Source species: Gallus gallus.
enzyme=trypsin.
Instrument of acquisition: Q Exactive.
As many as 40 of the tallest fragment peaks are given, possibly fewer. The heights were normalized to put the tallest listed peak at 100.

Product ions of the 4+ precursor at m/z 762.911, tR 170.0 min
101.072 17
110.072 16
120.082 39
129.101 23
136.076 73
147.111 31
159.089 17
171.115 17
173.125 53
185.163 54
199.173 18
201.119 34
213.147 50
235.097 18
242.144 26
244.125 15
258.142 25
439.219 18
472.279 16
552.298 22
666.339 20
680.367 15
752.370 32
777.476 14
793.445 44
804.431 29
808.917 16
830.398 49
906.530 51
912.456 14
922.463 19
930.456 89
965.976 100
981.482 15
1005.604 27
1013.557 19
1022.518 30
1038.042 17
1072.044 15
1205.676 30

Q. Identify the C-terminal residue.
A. Lysine, i.e. K.

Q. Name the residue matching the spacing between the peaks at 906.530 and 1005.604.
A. The spacing of 99.074 matches valine (V), whose residue mass is 99.068.

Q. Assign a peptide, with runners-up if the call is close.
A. SLGVNPHVNHLYGDLQDALVILQLYEK (confidence 99%)

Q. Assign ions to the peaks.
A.
* 101.072 = Imm-Q
* 110.072 = Imm-H
* 129.101 = y1-H2O
* 136.076 = Imm-Y
* 147.111 = y1
* 173.125 = a2
* 258.142 = b3
* 439.219 = y3
* 552.298 = y4
* 666.339 = b12++
* 680.367 = y5
* 752.370 = b14++
* 793.445 = y6
* 804.431 = b8
* 808.917 = b15++
* 906.530 = y7
* 930.456 = b17++
* 965.976 = b18++
* 1005.604 = y8
* 1022.518 = b19++
* 1072.044 = b20++

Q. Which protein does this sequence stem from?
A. Plastin-3 (PLS3, A0A1D5PE96), residues 416 to 442 (other genes whose proteins hold it: 1).

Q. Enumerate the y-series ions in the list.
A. y1, y3, y4, y5, y6, y7 and y8.

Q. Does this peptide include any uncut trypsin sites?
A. None were missed.

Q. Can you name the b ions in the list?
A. b3, b8, b12, b14, b15, b17, b18, b19 and b20.